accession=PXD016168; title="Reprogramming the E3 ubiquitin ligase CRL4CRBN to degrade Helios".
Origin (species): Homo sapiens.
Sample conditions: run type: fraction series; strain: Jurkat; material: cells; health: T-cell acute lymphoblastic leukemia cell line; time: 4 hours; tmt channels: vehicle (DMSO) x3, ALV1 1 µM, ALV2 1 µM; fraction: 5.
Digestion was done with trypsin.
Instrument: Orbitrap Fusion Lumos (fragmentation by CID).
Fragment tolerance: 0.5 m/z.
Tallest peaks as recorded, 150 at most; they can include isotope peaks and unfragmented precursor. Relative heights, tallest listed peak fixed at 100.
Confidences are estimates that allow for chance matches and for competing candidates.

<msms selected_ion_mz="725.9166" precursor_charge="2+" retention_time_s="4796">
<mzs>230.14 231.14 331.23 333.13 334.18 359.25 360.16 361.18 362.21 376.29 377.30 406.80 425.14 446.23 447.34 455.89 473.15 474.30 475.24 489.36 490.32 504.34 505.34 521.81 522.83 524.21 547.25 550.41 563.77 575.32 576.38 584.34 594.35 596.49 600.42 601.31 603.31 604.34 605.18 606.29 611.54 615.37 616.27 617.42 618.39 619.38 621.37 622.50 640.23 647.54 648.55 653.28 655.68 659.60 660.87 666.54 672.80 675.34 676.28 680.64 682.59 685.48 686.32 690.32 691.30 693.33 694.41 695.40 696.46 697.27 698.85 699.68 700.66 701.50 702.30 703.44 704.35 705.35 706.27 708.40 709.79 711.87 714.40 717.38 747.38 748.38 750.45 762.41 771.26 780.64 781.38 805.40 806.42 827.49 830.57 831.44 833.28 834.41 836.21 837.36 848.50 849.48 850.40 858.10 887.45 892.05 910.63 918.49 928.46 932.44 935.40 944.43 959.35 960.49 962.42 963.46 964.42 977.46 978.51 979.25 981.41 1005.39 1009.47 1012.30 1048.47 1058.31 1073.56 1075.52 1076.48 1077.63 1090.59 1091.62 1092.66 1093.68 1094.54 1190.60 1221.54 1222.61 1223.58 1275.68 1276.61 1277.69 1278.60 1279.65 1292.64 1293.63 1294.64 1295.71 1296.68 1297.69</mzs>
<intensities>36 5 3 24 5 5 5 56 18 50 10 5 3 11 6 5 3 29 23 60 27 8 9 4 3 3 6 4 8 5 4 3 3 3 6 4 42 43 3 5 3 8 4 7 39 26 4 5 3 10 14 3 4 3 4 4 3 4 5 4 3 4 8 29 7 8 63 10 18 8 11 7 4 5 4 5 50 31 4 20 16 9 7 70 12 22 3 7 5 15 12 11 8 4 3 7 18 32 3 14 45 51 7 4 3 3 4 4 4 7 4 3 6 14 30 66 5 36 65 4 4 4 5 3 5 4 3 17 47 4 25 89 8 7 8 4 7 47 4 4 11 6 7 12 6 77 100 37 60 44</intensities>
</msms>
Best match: (+229.16)-MIETEELK(+229.16)
Match confidence: 99%
Modified residues: a TMT 6/10/11-plex tag on the N-terminus and a TMT 6/10/11-plex tag on K8
Theoretical neutral mass: 1449.8155 Da
Explained intensity: 32%
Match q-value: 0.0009
Protein match: Centriolin (CNTRL, Q7Z7A1)
Taxon: Homo sapiens
Observed mass: 1449.819 Da
Assignments: 333.13: a_1 | 359.25: y_1-NH3 | 361.18: b_1 | 362.21: b_1 iso1 | 376.29: y_1 | 377.30: y_1 iso1 | 446.23: a_2 | 474.30: b_2 | 489.36: y_2 | 490.32: y_2 iso1 | 575.32: a_3 | 600.42: y_3-H2O | 603.31: b_3 | 618.39: y_3 | 686.32: b_4-H2O | 704.35: b_4 | 717.38: precursor-H2O 2+ | 747.38: y_4 | 805.40: a_5 | 831.44: y_5-NH3 | 833.28: b_5 | 848.50: y_5 | 944.43: b_6-H2O | 960.49: y_6-NH3 | 962.42: b_6 | 977.46: y_6 | 1073.56: y_7-NH3 | 1075.52: b_7 | 1090.59: y_7